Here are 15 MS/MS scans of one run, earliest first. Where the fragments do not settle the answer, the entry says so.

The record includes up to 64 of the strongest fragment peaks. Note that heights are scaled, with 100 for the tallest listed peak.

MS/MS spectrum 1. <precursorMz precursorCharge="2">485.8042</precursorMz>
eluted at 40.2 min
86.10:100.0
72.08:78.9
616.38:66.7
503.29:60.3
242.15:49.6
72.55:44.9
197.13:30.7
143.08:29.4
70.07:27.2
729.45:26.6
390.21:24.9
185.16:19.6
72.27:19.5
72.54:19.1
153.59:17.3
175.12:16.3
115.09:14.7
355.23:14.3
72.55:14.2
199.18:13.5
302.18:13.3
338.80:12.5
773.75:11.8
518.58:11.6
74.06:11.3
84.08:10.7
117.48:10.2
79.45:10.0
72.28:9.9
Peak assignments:
y1 +R	175.12
y4 +TGG	390.21
y5 +I	503.29
y6 +L	616.38
y7 +I	729.45
b2 +AA	143.08
b3 +V	242.15
b4 +I	355.23
a2	115.09
V immonium	72.08
T immonium	74.06
L/I immonium	86.10
Plausible peptides:
1) AAVILITGGR (90%)
2) LQLLLSQR (5%)
More than one sequence is compatible with the scan.
Error: -3.4 ppm | Backbone bonds with an ion: 6 of 9 | Source protein: sulfate adenylyltransferase (cysNC, A0A0K2G723) | Residues: 456-465

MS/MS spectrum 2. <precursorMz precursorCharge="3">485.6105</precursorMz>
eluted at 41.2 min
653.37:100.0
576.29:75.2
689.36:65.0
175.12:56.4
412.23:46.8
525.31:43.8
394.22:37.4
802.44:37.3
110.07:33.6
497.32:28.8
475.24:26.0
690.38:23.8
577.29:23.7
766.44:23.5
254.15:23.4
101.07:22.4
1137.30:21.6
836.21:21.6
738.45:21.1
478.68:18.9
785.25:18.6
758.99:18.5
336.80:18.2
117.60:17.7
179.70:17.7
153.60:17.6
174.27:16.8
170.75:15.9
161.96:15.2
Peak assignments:
y1 +R	175.12
y3 +YH	475.24
y4 +T	576.29
y5 +L	689.36
y6 +I	802.44
b4	412.23
b5 +L	525.31
b6 +Q	653.37
b7 +I	766.44
b4-18	394.22
b5-18(2+)	254.15
a5	497.32
Q immonium	101.07
H immonium	110.07
Plausible peptides:
1) RAPSLQILTYHR (99%)
Error: -3.9 ppm | Backbone bonds with an ion: 7 of 11 | Source protein: NodB homology domain-containing protein (NITMOv2_3389, A0A0K2GFQ0) | Residues: 57-68

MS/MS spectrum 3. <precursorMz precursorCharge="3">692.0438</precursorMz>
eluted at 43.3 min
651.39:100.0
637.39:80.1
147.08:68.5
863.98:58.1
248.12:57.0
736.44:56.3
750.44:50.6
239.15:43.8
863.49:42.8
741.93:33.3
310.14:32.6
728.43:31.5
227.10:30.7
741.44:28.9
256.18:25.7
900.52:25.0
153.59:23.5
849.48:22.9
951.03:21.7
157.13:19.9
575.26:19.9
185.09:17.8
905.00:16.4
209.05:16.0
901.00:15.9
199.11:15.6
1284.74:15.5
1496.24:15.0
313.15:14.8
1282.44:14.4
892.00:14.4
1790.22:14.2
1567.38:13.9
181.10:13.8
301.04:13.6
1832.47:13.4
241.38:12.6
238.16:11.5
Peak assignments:
y1 +Q	147.08
y2 +T	248.12
y5 +PET	575.26
b2 +VR	256.18
b12(2+)	651.39
b14(2+) +PT	750.44
b16(2+) +PE	863.49
b2-17	239.15
b12-17	1284.74
b14-18(2+)	741.44
b14-17(2+)	741.93
b17-18(2+)	905.00
internal-TP-18	181.10
internal-PS	185.09
internal-TP	199.11
internal-PE	227.10
b16(2+) M+1	863.98
Plausible peptides:
1) VRPIRPPSTTPVPTPETTQ (90%)
Error: -5.9 ppm | Backbone bonds with an ion: 6 of 18 | Source protein: Outer membrane lipoprotein BamD-like domain-containing protein (NITMOv2_2231, A0A0K2GDF4) | Residues: 236-254

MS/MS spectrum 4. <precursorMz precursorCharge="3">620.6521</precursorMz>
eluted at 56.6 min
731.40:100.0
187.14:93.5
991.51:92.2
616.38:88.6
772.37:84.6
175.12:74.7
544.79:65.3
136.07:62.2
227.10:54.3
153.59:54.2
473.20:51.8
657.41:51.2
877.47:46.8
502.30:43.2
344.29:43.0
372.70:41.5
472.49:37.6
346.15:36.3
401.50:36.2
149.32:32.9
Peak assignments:
y1 +R	175.12
y6	616.38
y7 +D	731.40
y9 +PY	991.51
y10(2+) +P	544.79
b6	772.37
internal-PPYD	473.20
Y immonium	136.07
Plausible peptides:
1) M[Oxidation]LQHFVPPYDATVVAR (90%)
Error: -3.0 ppm | Backbone bonds with an ion: 5 of 15 | Source protein: Glutamyl-tRNA(Gln) amidotransferase subunit A (gatA, A0A0K2GG32) | Residues: 95-110

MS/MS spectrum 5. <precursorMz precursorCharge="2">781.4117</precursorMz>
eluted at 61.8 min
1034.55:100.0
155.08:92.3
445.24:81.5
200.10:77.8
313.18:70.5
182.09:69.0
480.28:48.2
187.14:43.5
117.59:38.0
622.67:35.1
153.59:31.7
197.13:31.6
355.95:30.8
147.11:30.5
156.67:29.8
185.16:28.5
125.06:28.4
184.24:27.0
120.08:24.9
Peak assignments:
y1 +K	147.11
y4 +FSV	480.28
y9	1034.55
b2 +QA	200.10
b3 +I	313.18
b2-18	182.09
F immonium	120.08
Plausible peptides:
1) QAITNPENTIFSVK (90%)
Error: -3.8 ppm | Backbone bonds with an ion: 5 of 13 | Source protein: Chaperone protein DnaK (dnaK, A0A0K2GDF1) | Residues: 57-70

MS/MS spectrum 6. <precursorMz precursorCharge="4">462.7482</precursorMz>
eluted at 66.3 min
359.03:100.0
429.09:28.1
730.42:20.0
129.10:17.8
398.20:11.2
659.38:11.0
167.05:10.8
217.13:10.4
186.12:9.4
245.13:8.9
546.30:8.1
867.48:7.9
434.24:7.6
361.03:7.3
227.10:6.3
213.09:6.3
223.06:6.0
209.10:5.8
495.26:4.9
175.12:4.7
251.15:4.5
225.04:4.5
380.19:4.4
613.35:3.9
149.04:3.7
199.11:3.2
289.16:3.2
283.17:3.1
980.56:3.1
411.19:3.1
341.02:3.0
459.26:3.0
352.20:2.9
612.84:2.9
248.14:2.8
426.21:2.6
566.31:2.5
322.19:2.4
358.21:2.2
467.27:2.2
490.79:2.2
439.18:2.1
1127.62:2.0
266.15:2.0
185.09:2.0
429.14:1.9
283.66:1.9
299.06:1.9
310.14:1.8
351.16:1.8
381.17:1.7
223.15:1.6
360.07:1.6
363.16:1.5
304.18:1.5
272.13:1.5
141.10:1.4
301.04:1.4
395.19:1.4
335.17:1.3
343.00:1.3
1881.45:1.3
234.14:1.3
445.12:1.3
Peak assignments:
y1 +R	175.12
y2 +N	289.16
y4 +GL	459.26
y5 +S	546.30
y6 +L	659.38
y7 +A	730.42
y8 +H	867.48
y8(2+)	434.24
y9 +L	980.56
y9(2+)	490.79
y10 +F	1127.62
y11(2+) +P	612.84
b2 +GK	186.12
b3 +P	283.17
b4 +D	398.20
b5 +P	495.26
y2-17	272.13
b3-17	266.15
b4-18	380.19
b4-17	381.17
internal-PDP	310.14
internal-LHA	322.19
internal-PFL	358.21
internal-PDPE	439.18
internal-PFLHA	566.31
y11(2+) M+1	613.35
Plausible peptides:
1) GKPDPEPFLHALSGLNR (99%)
Error: -2.9 ppm | Backbone bonds with an ion: 14 of 16 | Source protein: Putative beta-phosphoglucomutase (NITMOv2_1428, A0A0K2GA83) | Residues: 142-158

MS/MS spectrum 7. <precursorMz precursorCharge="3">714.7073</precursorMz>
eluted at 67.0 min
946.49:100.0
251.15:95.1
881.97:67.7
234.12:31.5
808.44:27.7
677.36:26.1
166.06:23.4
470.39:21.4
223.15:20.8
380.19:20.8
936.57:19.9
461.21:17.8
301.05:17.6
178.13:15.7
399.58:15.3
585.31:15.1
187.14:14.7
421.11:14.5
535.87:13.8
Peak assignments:
y14(2+)	808.44
y15(2+) +F	881.97
y16(2+) +E	946.49
b2 +LH	251.15
b3 +E	380.19
a2	223.15
Plausible peptides:
1) LHEFMETYRPVTVPGLPR (60%)
2) something unlisted (40%)

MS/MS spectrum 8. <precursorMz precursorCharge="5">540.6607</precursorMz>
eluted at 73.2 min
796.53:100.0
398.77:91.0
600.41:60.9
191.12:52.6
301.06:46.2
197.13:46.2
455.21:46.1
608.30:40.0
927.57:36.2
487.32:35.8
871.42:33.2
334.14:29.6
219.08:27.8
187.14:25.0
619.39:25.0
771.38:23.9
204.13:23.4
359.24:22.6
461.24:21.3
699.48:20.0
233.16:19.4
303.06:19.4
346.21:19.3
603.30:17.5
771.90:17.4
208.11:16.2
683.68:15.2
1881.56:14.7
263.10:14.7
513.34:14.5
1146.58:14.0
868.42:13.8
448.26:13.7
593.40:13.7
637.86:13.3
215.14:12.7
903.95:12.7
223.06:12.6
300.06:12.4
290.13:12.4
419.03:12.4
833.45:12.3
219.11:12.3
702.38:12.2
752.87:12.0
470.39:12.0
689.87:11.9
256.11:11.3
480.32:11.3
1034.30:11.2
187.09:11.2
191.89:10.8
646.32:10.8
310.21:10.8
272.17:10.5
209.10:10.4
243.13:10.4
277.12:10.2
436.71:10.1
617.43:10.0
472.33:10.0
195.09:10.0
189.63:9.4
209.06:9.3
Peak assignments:
y4	448.26
y13(2+)	689.87
y17(2+)	903.95
y19(3+) +LE	683.68
b2 +AF	219.11
b3 +D	334.14
a2	191.12
Plausible peptides:
1) AFDMWLEAGHYASRPPGEVHGPFK (90%)
Error: -2.9 ppm | Backbone bonds with an ion: 6 of 23 | Source protein: ChrR-like cupin domain-containing protein (NITMOv2_2323, A0A0K2GCR3) | Residues: 81-104

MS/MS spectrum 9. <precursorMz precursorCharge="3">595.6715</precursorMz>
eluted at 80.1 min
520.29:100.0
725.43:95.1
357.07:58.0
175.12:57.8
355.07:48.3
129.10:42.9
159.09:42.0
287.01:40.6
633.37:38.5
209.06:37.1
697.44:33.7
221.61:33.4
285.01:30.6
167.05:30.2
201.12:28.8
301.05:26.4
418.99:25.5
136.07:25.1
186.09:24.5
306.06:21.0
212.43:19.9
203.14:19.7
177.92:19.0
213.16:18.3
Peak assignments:
y1 +R	175.12
y4 +PTF	520.29
y5 +I	633.37
b7	725.43
a7	697.44
Plausible peptides:
1) RLEVGAVLANEIPTFR (90%)
Error: -1.0 ppm | Backbone bonds with an ion: 4 of 15 | Source protein: NAD-dependent aldehyde dehydrogenase (NITMOv2_4299, A0A0K2GIB6) | Residues: 422-437

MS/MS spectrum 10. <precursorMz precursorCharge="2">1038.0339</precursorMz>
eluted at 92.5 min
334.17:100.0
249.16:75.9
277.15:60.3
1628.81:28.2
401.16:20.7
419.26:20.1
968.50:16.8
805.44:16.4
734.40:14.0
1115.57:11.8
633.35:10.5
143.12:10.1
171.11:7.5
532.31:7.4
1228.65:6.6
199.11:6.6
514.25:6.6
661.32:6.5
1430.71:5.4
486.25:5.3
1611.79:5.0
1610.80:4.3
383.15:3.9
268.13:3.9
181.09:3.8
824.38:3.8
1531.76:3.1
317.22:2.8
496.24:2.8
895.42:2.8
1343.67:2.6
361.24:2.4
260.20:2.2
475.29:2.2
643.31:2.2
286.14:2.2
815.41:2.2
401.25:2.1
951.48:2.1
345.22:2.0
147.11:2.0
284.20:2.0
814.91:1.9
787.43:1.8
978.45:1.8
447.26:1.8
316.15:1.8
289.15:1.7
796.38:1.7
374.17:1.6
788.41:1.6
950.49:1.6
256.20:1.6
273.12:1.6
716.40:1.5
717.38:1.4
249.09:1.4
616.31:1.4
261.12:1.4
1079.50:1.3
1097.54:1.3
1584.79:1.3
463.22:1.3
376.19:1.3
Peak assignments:
y1 +K	147.11
y2 +L	260.20
y3 +T	361.24
y4 +N	475.29
y5 +G	532.31
y6 +T	633.35
y7 +T	734.40
y8 +A	805.44
y9 +Y	968.50
y10 +F	1115.57
y11 +L	1228.65
y12 +D	1343.67
y13 +S	1430.71
y14 +T	1531.76
y15 +P	1628.81
y15(2+)	814.91
b2 +YI	277.15
b3 +G	334.17
b4 +I	447.26
y7-18	716.40
y7-17	717.38
y8-18	787.43
y8-17	788.41
y9-18	950.49
y9-17	951.48
y15-18	1610.80
y15-17	1611.79
a2	249.16
a4	419.26
internal-IG-28	143.12
internal-IG	171.11
internal-PT	199.11
internal-PTS-18	268.13
internal-TGN	273.12
internal-IGI	284.20
internal-PTS	286.14
internal-SDL	316.15
internal-TTGN	374.17
internal-DLF	376.19
internal-PTSD	401.16
internal-SDLF	463.22
internal-PTSDL	514.25
internal-PTSDLF	661.32
y15(2+) M+1	815.41
Plausible peptides:
1) YIGIPTSDLFYATTGNTLK (99%)
Error: -4.3 ppm | Backbone bonds with an ion: 17 of 18 | Source protein: EfeO-type cupredoxin-like domain-containing protein (NITMOv2_4492, A0A0K2GIV1) | Residues: 123-141

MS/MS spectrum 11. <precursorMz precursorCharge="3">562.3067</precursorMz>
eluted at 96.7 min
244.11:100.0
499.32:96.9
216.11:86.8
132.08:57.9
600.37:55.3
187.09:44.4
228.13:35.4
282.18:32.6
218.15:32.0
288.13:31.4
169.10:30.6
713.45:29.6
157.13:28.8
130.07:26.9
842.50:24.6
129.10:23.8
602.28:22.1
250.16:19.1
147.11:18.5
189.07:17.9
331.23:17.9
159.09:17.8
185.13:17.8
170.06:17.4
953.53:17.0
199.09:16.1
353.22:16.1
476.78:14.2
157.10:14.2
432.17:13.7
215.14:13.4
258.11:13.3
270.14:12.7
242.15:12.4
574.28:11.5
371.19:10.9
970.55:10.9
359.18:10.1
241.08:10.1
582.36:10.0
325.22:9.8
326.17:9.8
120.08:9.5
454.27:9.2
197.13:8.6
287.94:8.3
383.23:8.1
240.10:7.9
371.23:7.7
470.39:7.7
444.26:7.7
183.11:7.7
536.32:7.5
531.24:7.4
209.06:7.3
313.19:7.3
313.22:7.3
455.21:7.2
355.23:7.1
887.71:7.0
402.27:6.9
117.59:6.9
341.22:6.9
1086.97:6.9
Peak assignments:
y1 +K	147.11
y2 +A	218.15
y3 +L	331.23
y4 +A	402.27
y5 +P	499.32
y5(2+)	250.16
y6 +T	600.37
y7 +I	713.45
y8 +E	842.50
y9 +Q	970.55
b2 +GW	244.11
b4 +MG	432.17
b5 +V	531.24
b6 +A	602.28
y1-18	129.10
y3-18	313.22
y6-18	582.36
y9-17	953.53
y9-18(2+)	476.78
a2	216.11
a6	574.28
internal-GV	157.10
internal-AI-28	157.13
internal-PA	169.10
internal-AI	185.13
internal-MG	189.07
internal-IT-18	197.13
internal-IT	215.14
internal-GVA	228.13
internal-QE-18	240.10
internal-IQ	242.15
internal-QE	258.11
internal-TPA	270.14
internal-PAL	282.18
internal-MGV	288.13
internal-AIQ	313.19
internal-GVAI	341.22
internal-PALA	353.22
internal-MGVA	359.18
internal-IQE	371.19
internal-ITPA	383.23
W immonium	159.09
Plausible peptides:
1) GWMGVAIQEITPALAK (99%)
Error: -2.1 ppm | Backbone bonds with an ion: 13 of 15 | Source protein: Putative periplasmic serine endoprotease DegP-like (htrA, A0A0K2GGK4) | Residues: 289-304

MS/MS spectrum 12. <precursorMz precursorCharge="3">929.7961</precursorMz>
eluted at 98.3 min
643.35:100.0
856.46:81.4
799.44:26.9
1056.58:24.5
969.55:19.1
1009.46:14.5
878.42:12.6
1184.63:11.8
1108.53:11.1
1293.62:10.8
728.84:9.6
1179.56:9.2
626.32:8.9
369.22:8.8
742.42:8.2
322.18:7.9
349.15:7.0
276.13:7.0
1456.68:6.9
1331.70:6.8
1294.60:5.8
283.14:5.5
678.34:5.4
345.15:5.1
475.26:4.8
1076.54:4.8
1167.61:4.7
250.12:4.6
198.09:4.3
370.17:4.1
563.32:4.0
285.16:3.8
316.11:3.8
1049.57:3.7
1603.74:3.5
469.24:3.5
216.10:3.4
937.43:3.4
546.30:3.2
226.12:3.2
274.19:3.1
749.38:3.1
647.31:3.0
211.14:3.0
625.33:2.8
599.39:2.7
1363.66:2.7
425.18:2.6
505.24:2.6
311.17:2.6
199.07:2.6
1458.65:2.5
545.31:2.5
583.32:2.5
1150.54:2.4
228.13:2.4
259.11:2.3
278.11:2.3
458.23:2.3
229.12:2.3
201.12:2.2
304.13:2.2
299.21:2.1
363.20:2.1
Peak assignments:
y2 +VR	274.19
y4 +SN	475.26
y5 +A	546.30
y6 +P	643.35
y6(2+)	322.18
y7 +V	742.42
y8 +G	799.44
y9 +G	856.46
y10 +L	969.55
y11 +S	1056.58
y12 +Q	1184.63
y13 +F	1331.70
b3 +KYA	363.20
b5 +SL	563.32
b6 +D	678.34
b7 +A	749.38
b8 +E	878.42
b9 +M	1009.46
b9(2+)	505.24
b10 +V	1108.53
b11 +A	1179.56
b12 +N	1293.62
b12(2+)	647.31
b13 +Y	1456.68
b13(2+)	728.84
b14 +F	1603.74
y4-17	458.23
y6-17	626.32
y12-17	1167.61
b5-18	545.31
internal-QS-18	198.09
internal-SL	201.12
internal-QS	216.10
internal-LGG	228.13
internal-LD	229.12
internal-NY-28	250.12
internal-FQ	276.13
internal-NY	278.11
internal-VAN	285.16
internal-GGVP	311.17
internal-DAE	316.11
internal-ANY	349.15
internal-PASN	370.17
internal-NYF	425.18
internal-PASNV	469.24
Plausible peptides:
1) KYASLDAEMVANYFQSLGGVPASNVR (99%)
Error: -1.2 ppm | Backbone bonds with an ion: 20 of 25 | Source protein: Peptidase C14 caspase domain-containing protein (NITMOv2_3684, A0A0K2GGK9) | Residues: 397-422

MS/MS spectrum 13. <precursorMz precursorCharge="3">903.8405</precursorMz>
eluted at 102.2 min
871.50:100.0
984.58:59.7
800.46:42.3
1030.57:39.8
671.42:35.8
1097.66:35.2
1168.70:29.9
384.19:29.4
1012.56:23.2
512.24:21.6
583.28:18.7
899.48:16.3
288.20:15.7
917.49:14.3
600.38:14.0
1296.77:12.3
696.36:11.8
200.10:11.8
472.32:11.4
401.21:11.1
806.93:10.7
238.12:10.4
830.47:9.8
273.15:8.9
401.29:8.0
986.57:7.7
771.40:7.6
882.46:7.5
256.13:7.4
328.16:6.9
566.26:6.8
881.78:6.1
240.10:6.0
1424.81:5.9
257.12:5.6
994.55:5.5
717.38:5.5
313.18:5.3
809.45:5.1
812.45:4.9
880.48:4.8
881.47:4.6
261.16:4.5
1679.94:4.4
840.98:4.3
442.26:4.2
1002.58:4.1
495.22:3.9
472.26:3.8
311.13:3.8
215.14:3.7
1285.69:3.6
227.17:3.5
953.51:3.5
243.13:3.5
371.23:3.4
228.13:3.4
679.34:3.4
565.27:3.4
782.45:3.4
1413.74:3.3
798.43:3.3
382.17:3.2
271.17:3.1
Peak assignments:
y2 +LR	288.20
y3 +I	401.29
y4 +A	472.32
y5 +Q	600.38
y6 +A	671.42
y7 +E	800.46
y8 +A	871.50
y9 +L	984.58
y10 +L	1097.66
y11 +A	1168.70
y12 +Q	1296.77
y13 +Q	1424.81
y16 +PSA	1679.94
b3 +KLE	371.23
b4 +A	442.26
b7 +STS	717.38
b8 +L	830.47
b9 +S	917.49
b10 +I	1030.57
b13 +PSA	1285.69
b14 +Q	1413.74
b15(2+) +Q	771.40
b16(2+) +A	806.93
y2-17	271.17
y7-18	782.45
b8-18	812.45
b9-18	899.48
b10-18	1012.56
a10	1002.58
internal-AQ	200.10
internal-LE-28	215.14
internal-LL	227.17
internal-PSA-18	238.12
internal-LE	243.13
internal-PSA	256.13
internal-QQ	257.12
internal-QAL	313.18
internal-AQQ	328.16
internal-PSAQ	384.19
internal-PSAQQ	512.24
internal-PSAQQA	583.28
Plausible peptides:
1) KLEASTSLSIPSAQQALLAEAQAILR (99%)
Error: -2.8 ppm | Backbone bonds with an ion: 18 of 25 | Source protein: Methylthioribose-1-phosphate isomerase (mtnA, A0A0K2GCA0) | Residues: 104-129

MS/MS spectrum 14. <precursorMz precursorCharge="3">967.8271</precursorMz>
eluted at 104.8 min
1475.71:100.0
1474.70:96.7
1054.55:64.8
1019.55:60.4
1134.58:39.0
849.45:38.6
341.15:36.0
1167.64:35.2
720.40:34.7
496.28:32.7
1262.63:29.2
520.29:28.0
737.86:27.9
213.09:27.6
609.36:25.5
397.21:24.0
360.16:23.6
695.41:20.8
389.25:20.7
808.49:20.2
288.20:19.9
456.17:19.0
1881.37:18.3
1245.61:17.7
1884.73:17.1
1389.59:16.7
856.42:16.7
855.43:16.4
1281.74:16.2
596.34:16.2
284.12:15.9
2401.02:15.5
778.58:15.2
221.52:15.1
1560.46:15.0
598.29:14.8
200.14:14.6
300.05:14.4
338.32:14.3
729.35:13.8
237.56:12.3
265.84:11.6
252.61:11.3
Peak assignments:
y2 +LR	288.20
y3 +T	389.25
y4 +M	520.29
y6 +SI	720.40
y7 +E	849.45
y9 +GL	1019.55
y10 +D	1134.58
y11 +Q	1262.63
y13 +PD	1474.70
y13(2+)	737.86
b2 +AK	200.14
b6	596.34
b7 +V	695.41
b8 +I	808.49
b10 +MD	1054.55
b11 +I	1167.64
y11-17	1245.61
y13-17(2+)	729.35
internal-PD	213.09
internal-PAD	284.12
internal-PDQ	341.15
internal-IMD	360.16
internal-PADL	397.21
internal-PDQD	456.17
internal-PADLV	496.28
internal-PADLVI	609.36
y13 M+1	1475.71
Plausible peptides:
1) AKPADLVIMDILM[Oxidation]PDQDGLESIMTLR (99%)
Error: -3.5 ppm | Backbone bonds with an ion: 15 of 25 | Source protein: Signal transduction response regulator, receiver domain (NITMOv2_0172, A0A0K2G7M4) | Residues: 43-68

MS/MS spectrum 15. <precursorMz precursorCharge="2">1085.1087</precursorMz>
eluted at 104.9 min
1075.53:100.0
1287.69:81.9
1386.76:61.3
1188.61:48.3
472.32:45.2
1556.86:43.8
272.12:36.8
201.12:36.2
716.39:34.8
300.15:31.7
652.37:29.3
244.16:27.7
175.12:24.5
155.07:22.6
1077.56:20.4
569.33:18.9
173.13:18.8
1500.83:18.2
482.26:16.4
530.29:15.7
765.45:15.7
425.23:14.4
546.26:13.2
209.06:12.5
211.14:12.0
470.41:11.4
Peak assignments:
y1 +R	175.12
y4 +LAL	472.32
y6 +ED	716.39
y9 +PFD	1075.53
y10 +I	1188.61
y11 +V	1287.69
y12 +V	1386.76
y14 +GL	1556.86
b2 +TV	201.12
b5-18	482.26
b7-18	652.37
b8-18	765.45
a2	173.13
internal-IP	211.14
internal-LGE	300.15
Plausible peptides:
1) TVLGELGLVVIPFDEDLALR (90%)
Error: -3.0 ppm | Backbone bonds with an ion: 9 of 19 | Source protein: PIN domain-containing protein (NITMOv2_3011, A0A0K2GEP3) | Residues: 57-76

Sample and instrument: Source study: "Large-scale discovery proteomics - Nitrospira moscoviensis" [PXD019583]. Sample: Nitrospira moscoviensis. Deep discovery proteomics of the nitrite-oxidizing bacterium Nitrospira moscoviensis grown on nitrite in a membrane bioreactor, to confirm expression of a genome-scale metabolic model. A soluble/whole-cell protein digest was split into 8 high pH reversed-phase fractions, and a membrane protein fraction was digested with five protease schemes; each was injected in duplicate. Conditions of this sample: run type: fraction series; strain: M-1; genome: NZ_CP011801.1; material: cells; medium: NOB mineral salts medium with nitrite; setting: membrane bioreactor, steady state; extract: soluble protein fraction, high pH reversed-phase fractionated; fraction: high pH fraction 7. Enzymatic digestion was performed using trypsin. The data come from Q Exactive.